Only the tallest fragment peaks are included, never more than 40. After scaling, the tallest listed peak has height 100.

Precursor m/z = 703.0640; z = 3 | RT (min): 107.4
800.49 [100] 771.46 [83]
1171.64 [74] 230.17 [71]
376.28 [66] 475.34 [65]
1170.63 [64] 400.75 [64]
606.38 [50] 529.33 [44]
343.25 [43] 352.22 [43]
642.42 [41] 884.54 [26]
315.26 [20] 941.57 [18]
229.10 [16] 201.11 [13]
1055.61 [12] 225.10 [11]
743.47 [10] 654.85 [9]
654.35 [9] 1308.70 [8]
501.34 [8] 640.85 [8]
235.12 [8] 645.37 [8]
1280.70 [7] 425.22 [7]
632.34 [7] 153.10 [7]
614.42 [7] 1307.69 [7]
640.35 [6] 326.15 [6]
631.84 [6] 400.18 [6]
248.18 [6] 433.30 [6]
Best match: [+229.1629]-LWLELGNDHPPMVK[+229.1629] - 0.99
Chemical formula: C92[13C]8H157N21[15N]2O24S | Precursor mass error: +0.0 ppm | Matched intensity: 93% | Precursor neutral mass: 2106.170 Da
Marked peaks: 800.49 is y(5); 771.46 is b(4); 1171.64 is b(8)+i; 230.17 is whole tag; 376.28 is y(1); 475.34 is y(2); 1170.63 is b(8); 400.75 is y(5)²⁺; 606.38 is y(3); 529.33 is b(2); 343.25 is b(1); 352.22 is y(4)²⁺; 642.42 is b(3); 884.54 is b(5); 315.26 is a(1); 941.57 is b(6); 229.10 is PM internal; 201.11 is PM-CO internal; 1055.61 is b(7); 743.47 is a(4); 654.85 is b(9)²⁺+i; 654.35 is b(9)²⁺; 1308.70 is b(9)+i; 501.34 is a(2); 235.12 is HP internal; 425.22 is PPMV internal; 614.42 is a(3); 1307.69 is b(9); 326.15 is PPM internal; 400.18 is LGND internal

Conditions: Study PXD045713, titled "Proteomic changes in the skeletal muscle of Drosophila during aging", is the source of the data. Origin (species): Drosophila melanogaster. The sample: run type: fraction series; strain: w1118; material: thorax (skeletal muscle), male; mixed conditions: age 1 week and 8 weeks; fraction: 8. Digested with trypsin. The spectra come from Orbitrap Fusion, and fragmentation was by HCD.